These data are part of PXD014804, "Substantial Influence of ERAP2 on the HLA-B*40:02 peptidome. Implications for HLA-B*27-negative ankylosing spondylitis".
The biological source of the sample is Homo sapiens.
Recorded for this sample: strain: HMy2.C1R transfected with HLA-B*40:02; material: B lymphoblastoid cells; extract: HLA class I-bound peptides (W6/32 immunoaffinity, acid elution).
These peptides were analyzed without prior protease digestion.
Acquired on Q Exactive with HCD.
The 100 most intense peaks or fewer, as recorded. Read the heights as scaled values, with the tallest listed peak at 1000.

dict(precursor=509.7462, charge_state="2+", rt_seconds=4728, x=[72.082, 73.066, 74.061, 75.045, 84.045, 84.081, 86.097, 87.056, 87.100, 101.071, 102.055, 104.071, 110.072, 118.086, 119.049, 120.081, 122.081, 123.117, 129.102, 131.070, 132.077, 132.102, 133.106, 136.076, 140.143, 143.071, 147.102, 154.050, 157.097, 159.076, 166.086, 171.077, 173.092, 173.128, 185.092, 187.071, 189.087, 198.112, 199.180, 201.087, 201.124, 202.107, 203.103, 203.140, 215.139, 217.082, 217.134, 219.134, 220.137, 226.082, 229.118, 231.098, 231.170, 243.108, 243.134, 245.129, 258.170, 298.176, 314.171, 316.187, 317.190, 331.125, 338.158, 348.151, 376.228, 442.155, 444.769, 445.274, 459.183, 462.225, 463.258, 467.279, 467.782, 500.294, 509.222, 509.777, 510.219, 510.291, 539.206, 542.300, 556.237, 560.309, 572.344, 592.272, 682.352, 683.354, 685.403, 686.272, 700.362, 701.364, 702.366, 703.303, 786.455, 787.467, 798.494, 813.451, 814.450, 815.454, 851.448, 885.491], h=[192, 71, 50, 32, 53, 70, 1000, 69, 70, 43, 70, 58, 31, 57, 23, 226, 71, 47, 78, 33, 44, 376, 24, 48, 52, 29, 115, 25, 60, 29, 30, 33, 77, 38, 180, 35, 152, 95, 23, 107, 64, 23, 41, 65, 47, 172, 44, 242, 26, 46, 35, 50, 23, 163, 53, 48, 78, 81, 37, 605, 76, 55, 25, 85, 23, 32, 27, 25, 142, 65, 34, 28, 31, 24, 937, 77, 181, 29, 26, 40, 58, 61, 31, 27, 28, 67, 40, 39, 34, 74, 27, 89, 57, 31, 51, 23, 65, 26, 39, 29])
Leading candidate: SENQPFPSL
Confidence: very high
PTMs: none
Calculated monoisotopic mass: 1017.4767 Da
Precursor error: +1.1 ppm
Protein's organism: Homo sapiens
Assignments:
86.097,Imm-L/I
316.187,y3
132.102,y1
219.134,y2
120.081,Imm-F
185.092,internal PS
217.082,b2
243.108,internal NQ
189.087,a2
459.183,b4
703.303,b6
298.176,y3-H2O
317.190,y3 isotope
87.100,Imm-L/I isotope
102.055,Imm-E
87.056,Imm-N
201.124,y2-H2O
560.309,y5
157.097,internal PS-CO
556.237,b5
331.125,b3
84.045,Imm-E-H2O
245.129,internal PF
217.134,internal PF-CO
101.071,Imm-Q
542.300,y5-H2O
686.272,b6-NH3
463.258,y4
442.155,b4-NH3
220.137,y2 isotope
539.206,b5-NH3
133.106,y1 isotope